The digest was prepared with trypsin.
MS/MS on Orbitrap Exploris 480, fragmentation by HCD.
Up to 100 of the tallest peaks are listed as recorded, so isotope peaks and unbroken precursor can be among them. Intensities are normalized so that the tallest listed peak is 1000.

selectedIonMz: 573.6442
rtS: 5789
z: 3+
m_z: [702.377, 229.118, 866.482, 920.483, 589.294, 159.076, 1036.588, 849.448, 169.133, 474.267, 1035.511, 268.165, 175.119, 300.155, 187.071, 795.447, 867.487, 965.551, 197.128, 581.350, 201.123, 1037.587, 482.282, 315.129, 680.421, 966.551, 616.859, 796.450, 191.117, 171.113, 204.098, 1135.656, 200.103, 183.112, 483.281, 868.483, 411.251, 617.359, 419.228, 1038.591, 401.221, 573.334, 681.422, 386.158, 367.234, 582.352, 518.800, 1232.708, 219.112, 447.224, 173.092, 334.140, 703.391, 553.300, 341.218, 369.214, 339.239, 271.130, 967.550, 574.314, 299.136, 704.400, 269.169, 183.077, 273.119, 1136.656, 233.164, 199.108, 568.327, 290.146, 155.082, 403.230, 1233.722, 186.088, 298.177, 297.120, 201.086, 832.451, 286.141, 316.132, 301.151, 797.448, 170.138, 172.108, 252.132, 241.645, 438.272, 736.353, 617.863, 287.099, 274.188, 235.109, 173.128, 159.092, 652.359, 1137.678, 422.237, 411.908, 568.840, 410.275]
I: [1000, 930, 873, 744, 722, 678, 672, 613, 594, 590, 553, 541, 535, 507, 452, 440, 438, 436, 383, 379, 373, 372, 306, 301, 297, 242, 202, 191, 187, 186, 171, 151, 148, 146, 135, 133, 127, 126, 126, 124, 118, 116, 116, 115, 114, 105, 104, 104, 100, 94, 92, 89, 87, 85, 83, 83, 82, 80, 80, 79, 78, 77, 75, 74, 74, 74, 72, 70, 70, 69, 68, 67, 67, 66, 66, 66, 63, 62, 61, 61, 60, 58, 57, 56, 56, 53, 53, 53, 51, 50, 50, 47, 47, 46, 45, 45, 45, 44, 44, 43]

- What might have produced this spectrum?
  DAQATPVAVADVVAHVR
Match probability: 0.99

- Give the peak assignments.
  155.082: internal AT-H2O | 159.076: a(2) | 169.133: internal PV-CO | 170.138: internal PV-CO iso1 | 171.113: internal VA | 172.108: internal AQ-CO | 173.092: internal AT | 175.119: y(1) | 187.071: b(2) | 197.128: internal PV | 199.108: internal TP | 200.103: internal AQ | 241.645: y(4)++ | 268.165: internal PVA | 269.169: internal PVA iso1 | 274.188: y(2) | 286.141: internal VAD | 297.120: b(3)-H2O | 298.177: internal TPV | 301.151: internal QAT | 315.129: b(3) | 316.132: b(3) iso1 | 341.218: internal VAVA | 367.234: internal PVAV | 369.214: internal ATPV | 438.272: internal PVAVA | 482.282: y(4) | 483.281: y(4) iso1 | 518.800: y(10)++ | 553.300: internal PVAVAD | 568.327: y(11)++ | 581.350: y(5) | 582.352: y(5) iso1 | 616.859: y(12)++ | 617.359: y(12)++ iso1 | 617.863: y(12)++ iso2 | 680.421: y(6) | 681.422: y(6) iso1 | 795.447: y(7) | 796.450: y(7) iso1 | 797.448: y(7) iso2 | 849.448: y(8)-NH3 | 866.482: y(8) | 867.487: y(8) iso1 | 868.483: y(8) iso2 | 965.551: y(9) | 966.551: y(9) iso1 | 967.550: y(9) iso2 | 1036.588: y(10) | 1037.587: y(10) iso1 | 1038.591: y(10) iso2 | 1135.656: y(11) | 1136.656: y(11) iso1 | 1232.708: y(12) | 1233.722: y(12) iso1

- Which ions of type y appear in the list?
  y1, y2, y4, y5, y6, y7, y8, y9, y10, y11 and y12.

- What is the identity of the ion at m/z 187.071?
  The signal at m/z 187.071 corresponds to b(2), namely the first 2 residues (DA), charge 1+.

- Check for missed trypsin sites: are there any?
  None present.

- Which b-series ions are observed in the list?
  b2 and b3.